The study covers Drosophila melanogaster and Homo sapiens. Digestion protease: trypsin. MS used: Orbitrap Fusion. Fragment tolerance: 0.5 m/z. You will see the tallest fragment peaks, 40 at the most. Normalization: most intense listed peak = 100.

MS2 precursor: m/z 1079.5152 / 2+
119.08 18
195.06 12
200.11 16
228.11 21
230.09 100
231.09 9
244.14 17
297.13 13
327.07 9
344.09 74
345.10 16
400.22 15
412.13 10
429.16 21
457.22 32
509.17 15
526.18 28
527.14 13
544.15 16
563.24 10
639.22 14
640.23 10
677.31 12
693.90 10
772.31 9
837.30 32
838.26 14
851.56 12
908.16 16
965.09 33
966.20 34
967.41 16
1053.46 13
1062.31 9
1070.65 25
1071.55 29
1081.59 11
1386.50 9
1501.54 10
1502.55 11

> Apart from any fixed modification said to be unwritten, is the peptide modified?
Yes, carbamidomethylation on C13.

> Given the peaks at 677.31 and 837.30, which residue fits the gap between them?
The spacing comes out at 159.99. That corresponds to cysteine (C) with carbamidomethylation, residue mass 160.03.

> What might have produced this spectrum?
TQNLSIDGSYLEC[Carbamidomethyl]NYRPK
P(correct): 99%

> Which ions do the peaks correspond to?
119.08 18 unassigned
195.06 12 unassigned
200.11 16 unassigned
228.11 21 unassigned
230.09 100 b2
231.09 9 unassigned
244.14 17 y2
297.13 13 unassigned
327.07 9 b3-NH3
344.09 74 b3
345.10 16 unassigned
400.22 15 y3
412.13 10 unassigned
429.16 21 a4
457.22 32 b4
509.17 15 unassigned
526.18 28 b5-H2O
527.14 13 unassigned
544.15 16 b5
563.24 10 y4
639.22 14 b6-H2O
640.23 10 unassigned
677.31 12 y5
693.90 10 y11++
772.31 9 b7
837.30 32 y6
838.26 14 y6 M+1
851.56 12 y14++
908.16 16 y15++
965.09 33 y16++
966.20 34 y7
967.41 16 unassigned
1053.46 13 unassigned
1062.31 9 unassigned
1070.65 25 precursor-H2O++
1071.55 29 unassigned
1081.59 11 unassigned
1386.50 9 y11
1501.54 10 y12
1502.55 11 y12 M+1

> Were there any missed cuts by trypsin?
Missed cleavages: none.

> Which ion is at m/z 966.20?
It is y7 at m/z 966.20: the last 7 residues (ECNYRPK), charge 1+.

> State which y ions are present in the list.
y2, y3, y4, y5, y6, y7, y11, y12, y14, y15 and y16.

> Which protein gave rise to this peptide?
GM01970p (Rrp46, Q95TW1, Drosophila melanogaster), residues 52 to 69.